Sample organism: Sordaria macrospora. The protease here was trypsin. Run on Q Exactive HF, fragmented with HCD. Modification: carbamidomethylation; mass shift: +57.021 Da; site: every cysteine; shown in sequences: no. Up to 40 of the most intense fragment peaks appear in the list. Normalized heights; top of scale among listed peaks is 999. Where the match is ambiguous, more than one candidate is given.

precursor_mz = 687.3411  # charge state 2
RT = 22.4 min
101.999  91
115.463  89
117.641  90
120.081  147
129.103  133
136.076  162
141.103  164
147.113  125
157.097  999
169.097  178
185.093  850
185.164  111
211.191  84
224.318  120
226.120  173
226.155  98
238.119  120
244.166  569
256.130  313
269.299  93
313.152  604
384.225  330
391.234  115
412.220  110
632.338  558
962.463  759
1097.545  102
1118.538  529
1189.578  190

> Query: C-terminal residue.
Lysine, K.

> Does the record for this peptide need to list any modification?
None.

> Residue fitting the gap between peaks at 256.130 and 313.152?
Observed 57.022, residue mass 57.021, matched to glycine (G).

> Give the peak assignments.
147.113 = y1; 244.166 = y2; 391.234 = y3; 632.338 = y6; 962.463 = y9; 1118.538 = y11; 1189.578 = y12; 185.093 = b2; 256.130 = b3; 313.152 = b4; 412.220 = b5; 129.103 = y1-H2O; 226.155 = y2-H2O; 238.119 = b3-H2O; 157.097 = a2; 384.225 = a5; 141.103 = int PA-CO; 169.097 = int PA; 226.120 = int PAG; 120.081 = imm(F)

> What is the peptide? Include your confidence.
SPAGVSENPGSFPK
Confidence: 99%
Also possible: none